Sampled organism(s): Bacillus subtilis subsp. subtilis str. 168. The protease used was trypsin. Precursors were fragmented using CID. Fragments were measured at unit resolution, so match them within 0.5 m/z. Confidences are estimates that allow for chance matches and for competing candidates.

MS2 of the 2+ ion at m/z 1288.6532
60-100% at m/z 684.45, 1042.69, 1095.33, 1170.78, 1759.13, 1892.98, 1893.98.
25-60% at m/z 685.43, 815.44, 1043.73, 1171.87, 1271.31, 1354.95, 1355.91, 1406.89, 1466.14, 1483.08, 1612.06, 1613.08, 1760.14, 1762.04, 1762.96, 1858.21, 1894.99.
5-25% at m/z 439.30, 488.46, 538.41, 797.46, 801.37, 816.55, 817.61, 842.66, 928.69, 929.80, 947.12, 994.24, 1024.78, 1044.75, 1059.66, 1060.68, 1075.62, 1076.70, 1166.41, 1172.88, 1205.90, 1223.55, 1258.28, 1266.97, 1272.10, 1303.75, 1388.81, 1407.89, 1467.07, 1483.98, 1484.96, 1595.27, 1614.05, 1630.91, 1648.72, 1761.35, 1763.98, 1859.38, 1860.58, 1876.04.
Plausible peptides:
  TGNDAMEVFEQALKNIMPVLEVK	high, 99%
Molecular formula: C113H186N28O36S2
Calculated monoisotopic mass: 2575.3026 Da
Explained intensity: 76%
Bonds covered: 15 of 22
Source protein: Small ribosomal subunit protein uS7 (rpsG, P21469)
Protein's organism: Bacillus subtilis
Measured neutral mass: 2575.292 Da
Peak annotations: {"y4": 488.46, "y6": 684.45, "y6 isotope": 685.43, "b8-NH3": 801.37, "y7": 815.44, "y7 isotope": 816.55, "y8": 928.69, "y16++": 929.80, "b17++": 947.12, "y17++": 994.24, "y9-H2O": 1024.78, "y9": 1042.69, "y9 isotope": 1043.73, "y18++": 1059.66, "b10-H2O": 1076.70, "y19++": 1095.33, "b21++": 1166.41, "y10": 1170.78, "y10 isotope": 1171.87, "y11-NH3": 1266.97, "y12": 1354.95, "y12 isotope": 1355.91, "b13-H2O": 1388.81, "b13": 1406.89, "b13 isotope": 1407.89, "y13": 1483.08, "y13 isotope": 1483.98, "y14": 1612.06, "y14 isotope": 1613.08, "b15-H2O": 1630.91, "y15": 1759.13, "y15 isotope": 1760.14, "b16": 1762.04, "b16 isotope": 1762.96, "y16": 1858.21, "y16 isotope": 1859.38, "b17-NH3": 1876.04, "b17": 1892.98, "b17 isotope": 1893.98}